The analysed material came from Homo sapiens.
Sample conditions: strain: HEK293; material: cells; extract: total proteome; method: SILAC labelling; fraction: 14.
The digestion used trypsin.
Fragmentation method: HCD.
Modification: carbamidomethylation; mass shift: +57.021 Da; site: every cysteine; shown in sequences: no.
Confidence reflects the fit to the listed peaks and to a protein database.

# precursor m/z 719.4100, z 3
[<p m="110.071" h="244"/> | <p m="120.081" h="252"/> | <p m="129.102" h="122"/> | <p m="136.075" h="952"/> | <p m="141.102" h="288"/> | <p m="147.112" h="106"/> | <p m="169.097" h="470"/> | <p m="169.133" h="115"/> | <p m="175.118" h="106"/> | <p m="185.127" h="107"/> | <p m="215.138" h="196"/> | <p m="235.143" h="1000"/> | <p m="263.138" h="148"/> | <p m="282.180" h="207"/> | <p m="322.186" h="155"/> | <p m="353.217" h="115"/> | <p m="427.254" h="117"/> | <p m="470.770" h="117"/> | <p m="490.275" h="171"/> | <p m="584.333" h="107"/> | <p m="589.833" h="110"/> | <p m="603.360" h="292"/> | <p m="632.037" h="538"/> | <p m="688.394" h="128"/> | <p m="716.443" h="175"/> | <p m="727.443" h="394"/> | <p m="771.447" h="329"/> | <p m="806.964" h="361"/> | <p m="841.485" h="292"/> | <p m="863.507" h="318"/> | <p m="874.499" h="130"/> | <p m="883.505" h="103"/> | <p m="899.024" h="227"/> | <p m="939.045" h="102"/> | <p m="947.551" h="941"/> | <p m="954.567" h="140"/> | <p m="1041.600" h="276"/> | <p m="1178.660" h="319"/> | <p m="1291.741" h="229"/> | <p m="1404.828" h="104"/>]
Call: YVPAIAHLIHSLNPVREVK (0.90)
Modified residues: none | Share of listed intensity explained: 85% | Cleavages seen: 13 of 18 | From protein: Probable serine carboxypeptidase CPVL (CPVL, Q9H3G5) | Protein positions: 209-227 | Residues whose order the peaks leave open: Y1-V2, P14-V18
Annotated peaks: 110.071 -> immonium H | 129.102 -> y1-H2O | 136.075 -> immonium Y | 141.102 -> internal-PA-CO | 147.112 -> y1 | 169.097 -> internal-PA | 185.127 -> internal-AI | 235.143 -> a2 | 263.138 -> b2 | 282.180 -> internal-PAI | 322.186 -> internal-IAH | 353.217 -> internal-PAIA | 490.275 -> internal-PAIAH | 589.833 -> y10++ | 603.360 -> internal-PAIAHL | 632.037 -> y17+++ | 727.443 -> y6 | 771.447 -> y13++ | 806.964 -> y14++ | 841.485 -> y7 | 863.507 -> y15++ | 899.024 -> y16++ | 939.045 -> y17-NH3++ | 947.551 -> y17++ | 954.567 -> y8 | 1041.600 -> y9 | 1178.660 -> y10 | 1291.741 -> y11 | 1404.828 -> y12